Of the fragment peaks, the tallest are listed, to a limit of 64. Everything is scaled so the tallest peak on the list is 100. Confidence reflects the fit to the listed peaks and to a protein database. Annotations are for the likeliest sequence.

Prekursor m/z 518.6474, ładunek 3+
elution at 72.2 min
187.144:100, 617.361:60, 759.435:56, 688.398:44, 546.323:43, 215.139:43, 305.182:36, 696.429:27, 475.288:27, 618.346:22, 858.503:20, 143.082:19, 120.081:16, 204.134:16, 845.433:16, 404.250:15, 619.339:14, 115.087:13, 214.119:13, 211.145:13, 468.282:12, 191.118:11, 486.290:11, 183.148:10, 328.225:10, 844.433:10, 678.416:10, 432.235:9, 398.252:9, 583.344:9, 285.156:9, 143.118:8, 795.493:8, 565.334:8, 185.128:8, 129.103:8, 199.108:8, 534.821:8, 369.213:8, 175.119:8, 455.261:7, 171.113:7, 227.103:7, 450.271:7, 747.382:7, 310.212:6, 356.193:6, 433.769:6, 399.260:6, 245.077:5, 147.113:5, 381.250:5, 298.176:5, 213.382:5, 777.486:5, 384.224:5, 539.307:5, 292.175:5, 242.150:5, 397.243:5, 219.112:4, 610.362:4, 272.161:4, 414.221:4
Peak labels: 147.113 y1 +K; 204.134 y2 +G; 305.182 y3 +T; 404.250 y4 +V; 475.288 y5 +A; 546.323 y6 +A; 617.361 y7 +A; 688.398 y8 +A; 759.435 y9 +A; 858.503 y10 +V; 534.821 y12^2 +PL; 215.139 b2 +TL; 328.225 b3 +L; 399.260 b4 +A; 486.290 b5 +S; 583.344 b6 +P; 696.429 b7 +L; 795.493 b8 +V; 129.103 y1-H2O; 310.212 b3-H2O; 381.250 b4-H2O; 468.282 b5-H2O; 565.334 b6-H2O; 678.416 b7-H2O; 777.486 b8-H2O; 187.144 a2; 115.087 int(AA-CO); 143.082 int(AA); 143.118 int(VA-CO); 171.113 int(VA); 183.148 int(PL-CO); 185.128 int(LA); 211.145 int(PL); 214.119 int(AAA); 242.150 int(VAA); 272.161 int(LAS); 285.156 int(AAAA); 298.176 int(SPL); 369.213 int(LASP); 397.243 int(SPLV)
Candidates, best first: {"TLLASPLVAAAAAVTGK": "70%", "TILASPLVAAAAAVTGK": "25%"}
These differ only by I and L, which have the same mass.
Observed mass: 1552.920 Da

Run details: The sample was taken from Maribacter sp. MAR_2009_72. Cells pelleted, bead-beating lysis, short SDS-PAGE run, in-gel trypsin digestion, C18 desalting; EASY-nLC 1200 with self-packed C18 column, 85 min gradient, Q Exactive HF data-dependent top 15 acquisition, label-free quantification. Conditions of this sample: strain: MAR_2009_72 (DSM 29384); material: cells; medium: HaHa_100V with 0.3 g/L casamino acids; treatment: galactose; dose: 2 g/L; time: harvest at OD600 0.25. Enzyme: trypsin. The instrument was Q Exactive HF, and the fragmentation method was HCD.